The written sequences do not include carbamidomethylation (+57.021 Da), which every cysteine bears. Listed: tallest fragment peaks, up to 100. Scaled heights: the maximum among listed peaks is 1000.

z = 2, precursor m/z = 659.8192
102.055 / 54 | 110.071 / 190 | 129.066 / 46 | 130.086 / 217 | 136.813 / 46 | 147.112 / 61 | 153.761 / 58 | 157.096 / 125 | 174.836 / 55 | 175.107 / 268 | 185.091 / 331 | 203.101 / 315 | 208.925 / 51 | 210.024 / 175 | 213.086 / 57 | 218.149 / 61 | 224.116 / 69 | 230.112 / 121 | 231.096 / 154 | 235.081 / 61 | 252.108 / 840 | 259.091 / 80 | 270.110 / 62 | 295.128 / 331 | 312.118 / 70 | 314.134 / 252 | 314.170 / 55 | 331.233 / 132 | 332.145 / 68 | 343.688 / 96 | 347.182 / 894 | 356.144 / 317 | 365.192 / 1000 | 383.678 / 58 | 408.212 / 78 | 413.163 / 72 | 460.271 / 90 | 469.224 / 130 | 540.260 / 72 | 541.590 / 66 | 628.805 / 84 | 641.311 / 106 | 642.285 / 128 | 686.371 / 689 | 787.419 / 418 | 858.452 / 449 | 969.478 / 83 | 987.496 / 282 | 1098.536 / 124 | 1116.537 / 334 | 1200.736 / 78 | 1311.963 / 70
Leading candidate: TTEEATPEEIAK - very strong
Molecular formula: C55H91N13O24
Calculated monoisotopic mass: 1317.6300 Da
Intensity explained: 51%
Bonds covered: 9 of 11
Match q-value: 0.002
Taxon: Methanococcus maripaludis
Residues the ladder does not order: P7-E8
Identified fragments: immonium E = 102.055, y1-NH3+ = 130.086, y1+ = 147.112, a2+ = 175.107, b2-H2O+ = 185.091, b2+ = 203.101, TE-H2O internal = 213.086, y2+ = 218.149, TE internal = 231.096, EE internal = 259.091, b3-H2O+ = 314.134, EIA internal = 314.170, y3+ = 331.233, b3+ = 332.145, y6++ = 343.688, PEE internal = 356.144, y4+ = 460.271, PEEI internal = 469.224, y6+ = 686.371, y7+ = 787.419, y8+ = 858.452, y9-H2O+ = 969.478, y9+ = 987.496, y10-H2O+ = 1098.536, y10+ = 1116.537

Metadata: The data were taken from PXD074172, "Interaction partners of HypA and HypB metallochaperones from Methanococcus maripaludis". Species of origin: Methanococcus maripaludis. Experimental condition: material: Strep-Tactin affinity-purified protein complexes. The proteins were cleaved with trypsin. Instrument used: Orbitrap Fusion Lumos.